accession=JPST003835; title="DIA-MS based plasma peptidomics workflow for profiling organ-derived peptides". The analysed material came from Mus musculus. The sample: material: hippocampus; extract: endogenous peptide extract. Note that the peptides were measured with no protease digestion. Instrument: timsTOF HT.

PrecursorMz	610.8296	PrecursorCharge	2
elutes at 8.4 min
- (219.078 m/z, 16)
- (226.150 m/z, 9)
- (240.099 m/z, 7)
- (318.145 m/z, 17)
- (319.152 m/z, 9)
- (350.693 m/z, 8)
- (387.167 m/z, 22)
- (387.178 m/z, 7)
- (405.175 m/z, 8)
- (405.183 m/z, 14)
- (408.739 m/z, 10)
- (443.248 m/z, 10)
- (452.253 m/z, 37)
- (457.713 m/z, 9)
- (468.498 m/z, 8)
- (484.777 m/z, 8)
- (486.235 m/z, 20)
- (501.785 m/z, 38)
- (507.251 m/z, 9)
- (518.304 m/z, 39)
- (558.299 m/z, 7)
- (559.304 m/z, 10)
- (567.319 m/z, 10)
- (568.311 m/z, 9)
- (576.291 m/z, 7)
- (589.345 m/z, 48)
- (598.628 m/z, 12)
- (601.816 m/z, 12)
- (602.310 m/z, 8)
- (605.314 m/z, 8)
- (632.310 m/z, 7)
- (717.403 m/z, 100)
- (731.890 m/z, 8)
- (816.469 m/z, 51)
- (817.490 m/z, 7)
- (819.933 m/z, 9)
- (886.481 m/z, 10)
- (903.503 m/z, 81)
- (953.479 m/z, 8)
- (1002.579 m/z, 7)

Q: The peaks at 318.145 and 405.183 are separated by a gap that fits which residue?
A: They sit 87.038 apart, and that matches serine (S) (residue mass 87.032).

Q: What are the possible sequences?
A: SMVSVQAGAKRS (confidence 0.99)

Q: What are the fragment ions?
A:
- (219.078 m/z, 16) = b2
- (226.150 m/z, 9) = unassigned
- (240.099 m/z, 7) = unassigned
- (318.145 m/z, 17) = b3
- (319.152 m/z, 9) = unassigned
- (350.693 m/z, 8) = y7-NH3^2
- (387.167 m/z, 22) = b4-H2O
- (387.178 m/z, 7) = unassigned
- (405.175 m/z, 8) = unassigned
- (405.183 m/z, 14) = b4
- (408.739 m/z, 10) = y8^2
- (443.248 m/z, 10) = y9-H2O^2
- (452.253 m/z, 37) = y9^2
- (457.713 m/z, 9) = unassigned
- (468.498 m/z, 8) = unassigned
- (484.777 m/z, 8) = unassigned
- (486.235 m/z, 20) = b5-H2O
- (501.785 m/z, 38) = y10^2
- (507.251 m/z, 9) = unassigned
- (518.304 m/z, 39) = y5
- (558.299 m/z, 7) = b11^2
- (559.304 m/z, 10) = unassigned
- (567.319 m/z, 10) = y11^2
- (568.311 m/z, 9) = unassigned
- (576.291 m/z, 7) = unassigned
- (589.345 m/z, 48) = y6
- (598.628 m/z, 12) = unassigned
- (601.816 m/z, 12) = p-H2O^2
- (602.310 m/z, 8) = p-NH3^2
- (605.314 m/z, 8) = unassigned
- (632.310 m/z, 7) = b6
- (717.403 m/z, 100) = y7
- (731.890 m/z, 8) = unassigned
- (816.469 m/z, 51) = y8
- (817.490 m/z, 7) = unassigned
- (819.933 m/z, 9) = unassigned
- (886.481 m/z, 10) = y9-NH3
- (903.503 m/z, 81) = y9
- (953.479 m/z, 8) = unassigned
- (1002.579 m/z, 7) = y10